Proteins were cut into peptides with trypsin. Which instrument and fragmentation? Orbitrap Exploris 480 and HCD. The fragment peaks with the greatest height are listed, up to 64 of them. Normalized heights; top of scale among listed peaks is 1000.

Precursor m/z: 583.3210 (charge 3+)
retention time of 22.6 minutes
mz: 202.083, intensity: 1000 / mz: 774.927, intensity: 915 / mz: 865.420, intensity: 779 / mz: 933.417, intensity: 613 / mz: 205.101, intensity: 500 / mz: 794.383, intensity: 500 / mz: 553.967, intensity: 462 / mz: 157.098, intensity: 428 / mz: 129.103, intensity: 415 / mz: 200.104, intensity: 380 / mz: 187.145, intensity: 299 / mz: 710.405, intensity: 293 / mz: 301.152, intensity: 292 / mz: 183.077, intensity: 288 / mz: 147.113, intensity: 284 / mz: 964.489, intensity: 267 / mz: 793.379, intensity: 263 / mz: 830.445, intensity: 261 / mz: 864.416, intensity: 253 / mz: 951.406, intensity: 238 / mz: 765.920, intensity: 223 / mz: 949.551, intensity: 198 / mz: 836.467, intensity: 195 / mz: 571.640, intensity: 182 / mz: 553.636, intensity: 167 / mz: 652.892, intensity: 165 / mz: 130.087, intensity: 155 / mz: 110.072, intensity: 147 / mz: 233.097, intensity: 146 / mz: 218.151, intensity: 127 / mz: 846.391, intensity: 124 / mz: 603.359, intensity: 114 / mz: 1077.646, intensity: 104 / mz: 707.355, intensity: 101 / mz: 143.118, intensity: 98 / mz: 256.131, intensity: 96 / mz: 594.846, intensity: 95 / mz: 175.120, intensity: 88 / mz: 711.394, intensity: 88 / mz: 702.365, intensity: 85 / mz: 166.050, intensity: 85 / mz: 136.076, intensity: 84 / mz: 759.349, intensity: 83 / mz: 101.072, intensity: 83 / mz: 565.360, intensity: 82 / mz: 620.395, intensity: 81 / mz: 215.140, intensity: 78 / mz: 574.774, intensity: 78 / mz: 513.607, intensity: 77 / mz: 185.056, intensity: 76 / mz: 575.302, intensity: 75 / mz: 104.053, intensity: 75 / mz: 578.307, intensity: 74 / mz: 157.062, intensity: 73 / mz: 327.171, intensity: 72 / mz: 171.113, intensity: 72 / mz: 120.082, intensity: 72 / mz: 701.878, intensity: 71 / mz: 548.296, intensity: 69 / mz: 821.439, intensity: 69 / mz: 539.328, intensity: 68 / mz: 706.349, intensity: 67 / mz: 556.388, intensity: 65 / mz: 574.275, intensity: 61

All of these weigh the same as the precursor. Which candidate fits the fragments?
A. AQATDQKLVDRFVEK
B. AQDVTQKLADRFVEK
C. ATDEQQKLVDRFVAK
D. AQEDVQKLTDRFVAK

It is D, AQEDVQKLTDRFVAK.

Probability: 0.99
Peaks accounted for: 147.113 -> y1 | 218.151 -> y2 | 620.395 -> y5 | 836.467 -> y7 | 949.551 -> y8 | 1077.646 -> y9 | 539.328 -> y9²⁺ | 603.359 -> y10²⁺ | 652.892 -> y11²⁺ | 710.405 -> y12²⁺ | 774.927 -> y13²⁺ | 200.104 -> b2 | 129.103 -> y1-H2O | 130.087 -> y1-NH3 | 594.846 -> y10-NH3²⁺ | 765.920 -> y13-H2O²⁺ | 830.445 -> y14-NH3²⁺ | 183.077 -> b2-NH3 | 301.152 -> a3 | 101.072 -> immonium Q | 120.082 -> immonium F
Probably co-isolated: SNVASMEDALK (2+), giving 202.083 -> b2 | 575.302 -> y5 | 706.349 -> y6 | 793.379 -> y7 | 864.416 -> y8